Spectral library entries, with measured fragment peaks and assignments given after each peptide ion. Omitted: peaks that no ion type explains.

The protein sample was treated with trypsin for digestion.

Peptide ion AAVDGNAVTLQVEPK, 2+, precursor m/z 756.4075
129.103|0.263 = y1-H2O
143.082|0.739 = b2
143.118|0.143 = int(AV-CO)
147.113|0.235 = y1
171.113|0.165 = int(AV)
215.103|0.205 = int(VD)
226.155|0.183 = y2-H2O
242.149|0.325 = b3
243.109|0.095 = int(GNA)
244.165|1.000 = y2
286.140|0.125 = int(AVD)
287.100|0.234 = int(DGN)
343.197|0.213 = int(TLQ)
355.197|0.556 = y3-H2O
357.175|0.267 = b4
358.135|0.305 = int(DGNA)
373.208|0.200 = y3
442.266|0.181 = int(VTLQ)
472.279|0.246 = y4
511.213|0.117 = b6-NH3
528.241|0.105 = b6
583.314|0.131 = y5-NH3
599.279|0.132 = b7
600.340|0.331 = y5
713.418|0.242 = y6
814.467|0.790 = y7
913.534|0.479 = y8
984.574|0.256 = y9
1098.615|0.130 = y10
1155.640|0.294 = y11
1270.654|0.303 = y12
Estimated confidence: very high

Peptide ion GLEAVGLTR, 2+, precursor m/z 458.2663
143.118|1.000 = a2
158.092|0.049 = y1-NH3
171.113|0.474 = b2
173.092|0.046 = int(EA-CO)
175.119|0.242 = y1
183.076|0.030 = int(EA-H2O)
197.129|0.018 = int(LT-H2O)
201.087|0.074 = int(EA)
215.139|0.026 = int(LT)
228.134|0.033 = int(AVG)
243.133|0.023 = int(LE)
259.140|0.107 = y2-NH3
272.159|0.034 = a3
273.175|0.019 = y5++
276.166|0.090 = y2
282.145|0.049 = b3-H2O
300.156|0.151 = b3
343.198|0.017 = a4
357.176|0.018 = int(EAVG)
371.192|0.051 = b4
389.250|0.066 = y3
429.245|0.045 = y4-NH3
446.272|0.610 = y4
528.312|0.019 = y5-NH3
545.341|0.333 = y5
599.354|0.016 = y6-NH3
616.377|0.415 = y6
727.412|0.082 = y7-H2O
745.419|0.366 = y7
Estimated confidence: very high

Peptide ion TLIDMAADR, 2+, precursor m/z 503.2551
158.092|0.064 = y1-NH3
175.119|0.398 = y1
187.144|1.000 = a2
201.123|0.064 = int(ID-CO)
215.139|0.348 = b2
229.117|0.036 = int(ID)
273.119|0.032 = y2-NH3
361.185|0.063 = y3
432.219|0.100 = y4
563.257|0.261 = y5
678.284|0.365 = y6
791.369|0.430 = y7
Estimated confidence: very high

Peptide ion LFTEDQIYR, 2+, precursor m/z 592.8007
120.081|1.000 = imm. F
136.076|0.655 = imm. Y
158.092|0.081 = y1-NH3
175.119|0.592 = y1
203.102|0.079 = int(TE-CO)
213.086|0.045 = int(TE-H2O)
221.128|0.044 = int(FT-CO)
231.095|0.066 = int(TE)
233.165|0.691 = a2
244.092|0.064 = int(DQ)
249.123|0.043 = int(FT)
261.159|0.181 = b2
321.156|0.061 = y2-NH3
338.182|0.141 = y2
451.266|0.060 = y3
474.180|0.059 = int(TEDQ)
527.255|0.048 = y8-H2O++
562.303|0.041 = y4-NH3
579.325|0.333 = y4
694.351|0.282 = y5
823.394|0.216 = y6
924.441|0.737 = y7
1053.503|0.047 = y8-H2O
1071.509|0.136 = y8
Estimated confidence: very high